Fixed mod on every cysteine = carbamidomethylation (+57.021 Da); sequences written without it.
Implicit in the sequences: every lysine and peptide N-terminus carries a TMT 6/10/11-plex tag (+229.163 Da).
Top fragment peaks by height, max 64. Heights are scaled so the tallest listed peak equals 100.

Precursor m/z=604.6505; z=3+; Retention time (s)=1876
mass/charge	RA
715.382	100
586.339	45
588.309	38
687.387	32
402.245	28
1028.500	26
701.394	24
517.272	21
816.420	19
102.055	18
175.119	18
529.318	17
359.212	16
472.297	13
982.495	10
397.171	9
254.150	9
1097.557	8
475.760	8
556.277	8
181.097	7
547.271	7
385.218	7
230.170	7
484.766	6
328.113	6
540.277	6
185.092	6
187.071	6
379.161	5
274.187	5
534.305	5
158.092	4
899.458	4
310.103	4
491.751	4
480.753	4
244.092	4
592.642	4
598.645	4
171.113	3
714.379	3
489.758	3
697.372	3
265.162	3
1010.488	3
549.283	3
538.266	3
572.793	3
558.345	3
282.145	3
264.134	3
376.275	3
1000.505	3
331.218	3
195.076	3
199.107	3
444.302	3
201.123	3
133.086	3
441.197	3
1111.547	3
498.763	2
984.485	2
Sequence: ELGGEPTT(-h2o)DLADQVR (medium, 80%) or ELGGEPT(-h2o)TDLADQVR (very low, 10%)
The fragments leave the site open.
Protein's organism: Oceanidesulfovibrio marinus
Precursor neutral mass: 1810.930 Da
Interpreted peaks (top candidate):
175.119 → y1
274.187 → y2
402.245 → y3
517.272 → y4
588.309 → y5
701.394 → y6
816.420 → y7
899.458 → y8
1000.505 → y9
1097.557 → y10
549.283 → y10^2
359.212 → b1
472.297 → b2
529.318 → b3
586.339 → b4
715.382 → b5
1111.547 → b9
158.092 → y1-NH3
385.218 → y3-NH3
982.495 → y9-H2O
491.751 → y9-H2O^2
540.277 → y10-H2O^2
697.372 → b5-H2O
331.218 → a1
444.302 → a2
558.345 → a4
687.387 → a5
598.645 → p-H2O^3
171.113 → int. LG
181.097 → int. PT-H2O
185.092 → int. TT(-h2o)
187.071 → int. GE
199.107 → int. PT
244.092 → int. DQ
264.134 → int. PTT(-h2o)-H2O
282.145 → int. PTT(-h2o)
397.171 → int. PTT(-h2o)D
102.055 → immonium E
230.170 → whole tag

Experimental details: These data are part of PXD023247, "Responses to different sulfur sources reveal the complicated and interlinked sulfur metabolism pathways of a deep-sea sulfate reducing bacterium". The sample originates from Oceanidesulfovibrio marinus. Experimental condition: run type: fraction series; strain: CS1; material: cells. Cleavage enzyme: trypsin. The spectra come from Q Exactive Plus, and fragmentation was by HCD.